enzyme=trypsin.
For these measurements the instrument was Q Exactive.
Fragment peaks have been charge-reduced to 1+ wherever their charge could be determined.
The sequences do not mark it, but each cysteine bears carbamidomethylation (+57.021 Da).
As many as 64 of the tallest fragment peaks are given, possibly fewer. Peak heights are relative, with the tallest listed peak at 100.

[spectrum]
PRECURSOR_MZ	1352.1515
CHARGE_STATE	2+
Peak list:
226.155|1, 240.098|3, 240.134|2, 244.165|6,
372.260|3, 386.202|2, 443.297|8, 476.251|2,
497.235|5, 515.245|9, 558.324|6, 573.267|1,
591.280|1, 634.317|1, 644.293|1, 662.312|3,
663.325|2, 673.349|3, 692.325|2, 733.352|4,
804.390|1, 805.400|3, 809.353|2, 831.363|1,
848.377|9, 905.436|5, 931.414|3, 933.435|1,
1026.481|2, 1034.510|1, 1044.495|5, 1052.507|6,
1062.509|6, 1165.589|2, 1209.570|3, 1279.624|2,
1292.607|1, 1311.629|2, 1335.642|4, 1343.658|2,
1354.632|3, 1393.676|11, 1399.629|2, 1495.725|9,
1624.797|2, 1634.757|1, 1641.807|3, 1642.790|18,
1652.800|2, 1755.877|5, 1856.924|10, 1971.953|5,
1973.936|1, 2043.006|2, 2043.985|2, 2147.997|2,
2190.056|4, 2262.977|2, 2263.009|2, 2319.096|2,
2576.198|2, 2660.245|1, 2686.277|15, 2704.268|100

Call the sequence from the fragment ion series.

The precursor ion at m/z 1352.1515 carries charge 2+, so its neutral mass is 2702.288 Da.

From a start of water plus a proton (19.018), the y ions read from the C-terminal end:
y2 244.165: +225.147 = possibly K + P
y3 372.260: +128.095 = K
y4 443.297: +71.037 = A
y5 558.324: +115.027 = D
y6 673.349: +115.025 = D
y7 804.390: +131.041 = M
y8 905.436: +101.046 = T
y9 1052.507: +147.071 = F
y10 1165.589: +113.082 = L/I
y11 1279.624: +114.035 = N
y? 1393.676: +114.052 = perhaps N, or G + G
MH+ minus the last y ion: 1309.62 = an unresolved gap

b ladder, read from the N-terminal end, beginning with a proton (1.007):
b? 386.202: +385.195 = an unresolved gap
b? 515.245: +129.043 = E
b? 662.312: +147.067 = F
b? 733.352: +71.040 = A
b? 848.377: +115.025 = D
b? 1062.509: +214.132 = possibly L/I + T
b? 1209.570: +147.061 = F

The complement of y 1393.676 lies 101.06 from b 1209.570: T

Combined: <gap 385.195>EFAD<gap 214.132>FT<gap 114.052>NLFTMDDAK<gap 225.147>. These steps give only the mass of each gap. Leu and Ile weigh the same, so both are written L.

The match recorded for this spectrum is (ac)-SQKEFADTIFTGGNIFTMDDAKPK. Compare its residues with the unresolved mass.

385.195 = (ac)-SQK (calculated 385.196)
214.132 = TI (calculated 214.132)
114.052 = GG (calculated 114.043)
225.147 = PK (calculated 225.148)
Total: 2702.290 Da calculated, 2702.288 Da from the precursor.

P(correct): 0.99
Peak labels:
226.155 → y(2)-H2O
240.098 → b(2)-H2O
244.165 → y(2)
372.260 → y(3)
386.202 → b(3)
443.297 → y(4)
476.251 → int. KEFA
497.235 → b(4)-H2O
515.245 → b(4)
558.324 → y(5)
634.317 → a(5)
662.312 → b(5)
673.349 → y(6)
733.352 → b(6)
804.390 → y(7)
848.377 → b(7)
905.436 → y(8)
931.414 → b(8)-H2O
1034.510 → a(9)
1044.495 → b(9)-H2O
1052.507 → y(9)
1062.509 → b(9)
1165.589 → y(10)
1209.570 → b(10)
1279.624 → y(11)
1292.607 → b(11)-H2O
1393.676 → y(13)
1634.757 → b(15)-NH3